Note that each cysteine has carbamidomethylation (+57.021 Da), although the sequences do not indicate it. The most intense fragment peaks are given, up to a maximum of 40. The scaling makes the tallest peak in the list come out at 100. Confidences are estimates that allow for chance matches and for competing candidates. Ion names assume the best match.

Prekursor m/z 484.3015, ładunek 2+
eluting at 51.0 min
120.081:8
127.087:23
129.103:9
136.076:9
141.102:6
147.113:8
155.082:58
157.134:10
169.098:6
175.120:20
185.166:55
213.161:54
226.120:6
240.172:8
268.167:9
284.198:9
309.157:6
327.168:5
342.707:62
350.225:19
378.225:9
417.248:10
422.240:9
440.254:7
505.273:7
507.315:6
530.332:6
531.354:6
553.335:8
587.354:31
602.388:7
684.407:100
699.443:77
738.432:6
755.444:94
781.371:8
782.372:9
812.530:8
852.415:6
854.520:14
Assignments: 175.120 [y1] | 417.248 [y3] | 530.332 [y4] | 587.354 [y5] | 684.407 [y6] | 342.707 [y6++] | 755.444 [y7] | 378.225 [y7++] | 854.520 [y8] | 213.161 [b2] | 284.198 [b3] | 185.166 [a2] | 127.087 [internal-PG-CO] | 141.102 [internal-AP-CO] | 155.082 [internal-PG] | 169.098 [internal-AP] | 226.120 [internal-APG] | 268.167 [internal-VAP]
Possible sequences:
#1 IVAPGILER (99%)
Chemical formula: C44H78N12O12
Intensity explained: 70%
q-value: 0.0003

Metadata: The protease here was trypsin. Instrument and fragmentation method: Q Exactive, HCD.